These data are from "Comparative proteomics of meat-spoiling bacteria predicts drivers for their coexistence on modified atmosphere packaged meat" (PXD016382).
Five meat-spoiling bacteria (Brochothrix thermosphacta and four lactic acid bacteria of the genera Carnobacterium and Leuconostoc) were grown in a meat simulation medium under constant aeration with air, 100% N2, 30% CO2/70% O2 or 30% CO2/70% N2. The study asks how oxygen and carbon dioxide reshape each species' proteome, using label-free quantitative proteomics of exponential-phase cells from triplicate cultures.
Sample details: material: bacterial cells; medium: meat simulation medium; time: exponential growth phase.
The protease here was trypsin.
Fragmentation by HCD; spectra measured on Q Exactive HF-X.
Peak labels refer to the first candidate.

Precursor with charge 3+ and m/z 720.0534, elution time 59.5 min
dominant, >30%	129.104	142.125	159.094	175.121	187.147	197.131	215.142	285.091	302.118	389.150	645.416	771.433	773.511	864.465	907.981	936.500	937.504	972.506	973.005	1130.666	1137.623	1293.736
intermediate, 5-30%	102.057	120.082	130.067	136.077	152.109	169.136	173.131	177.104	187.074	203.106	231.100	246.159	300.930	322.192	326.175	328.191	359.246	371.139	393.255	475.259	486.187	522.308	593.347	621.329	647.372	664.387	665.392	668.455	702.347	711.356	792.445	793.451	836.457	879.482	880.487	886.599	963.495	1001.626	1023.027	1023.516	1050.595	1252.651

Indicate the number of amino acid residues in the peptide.
A total of 18 residues.

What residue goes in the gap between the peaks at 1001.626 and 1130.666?
Gap of 129.040 observed, consistent with residue mass 129.043 for glutamate (E).

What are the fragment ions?
175.121	y1 +R
322.192	y2 +F
645.416	y5 +PLI
773.511	y6 +K
886.599	y7 +I
1001.626	y8 +D
1130.666	y9 +E
1293.736	y10 +Y
647.372	y10++
771.433	y12++ +TF
864.465	y14++ +GE
907.981	y15++ +S
972.506	y16++ +E
1023.027	y17++ +T
215.142	b2 +LT
963.495	y16-H2O++
197.131	b2-H2O
326.175	b3-H2O
187.147	a2
187.074	internal GE
203.106	internal TE-CO
231.100	internal TE
102.057	Imm-E
120.082	Imm-F
136.077	Imm-Y
973.005	y16++ iso1

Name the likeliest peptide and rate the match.
LTESGETFYEDIKPLIFR
Match confidence: near certain

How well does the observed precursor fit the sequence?
Calculation gives m/z 720.0404, hence an error of +18.0 ppm.

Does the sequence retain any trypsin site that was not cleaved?
Missed cleavages: none.